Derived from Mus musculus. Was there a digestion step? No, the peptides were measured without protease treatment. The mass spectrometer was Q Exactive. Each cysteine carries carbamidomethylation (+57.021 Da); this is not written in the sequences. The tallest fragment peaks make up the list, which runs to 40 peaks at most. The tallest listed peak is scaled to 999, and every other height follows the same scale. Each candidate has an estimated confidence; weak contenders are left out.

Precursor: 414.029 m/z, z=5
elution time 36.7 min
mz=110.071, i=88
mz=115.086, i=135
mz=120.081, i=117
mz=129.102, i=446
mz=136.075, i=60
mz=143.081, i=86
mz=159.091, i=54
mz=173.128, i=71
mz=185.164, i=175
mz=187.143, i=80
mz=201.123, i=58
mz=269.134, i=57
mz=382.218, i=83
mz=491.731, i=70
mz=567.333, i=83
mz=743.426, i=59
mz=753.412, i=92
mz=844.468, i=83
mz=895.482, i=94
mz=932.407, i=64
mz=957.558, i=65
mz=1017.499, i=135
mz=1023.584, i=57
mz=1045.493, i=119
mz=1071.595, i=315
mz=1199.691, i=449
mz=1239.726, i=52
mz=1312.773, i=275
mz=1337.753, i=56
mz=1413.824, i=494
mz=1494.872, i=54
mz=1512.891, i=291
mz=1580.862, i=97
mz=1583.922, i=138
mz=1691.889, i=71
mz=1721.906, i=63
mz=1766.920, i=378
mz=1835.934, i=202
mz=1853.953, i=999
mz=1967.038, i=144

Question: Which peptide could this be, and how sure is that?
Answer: VLSGEDKSNIKAAWGKIGGH-[Amidated]
Chance of being right: 99%

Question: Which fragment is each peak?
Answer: 1853.953 y18; 1766.920 y17; 1835.934 y18-H2O; 185.164 a2; 1967.038 y19; 115.086 internal-AA-CO; 1580.862 y15; 895.482 y9; 753.412 y7; 110.071 H immonium; 143.081 internal-AA; 567.333 y6; 382.218 y4; 173.128 internal-LS-CO; 1691.889 y16-H2O; 201.123 internal-LS; 1023.584 y10; 269.134 y3; 159.091 W immonium

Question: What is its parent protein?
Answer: Hemoglobin subunit alpha (Hba, P01942), residues 2 to 21; it is shared, with other genes numbering 5.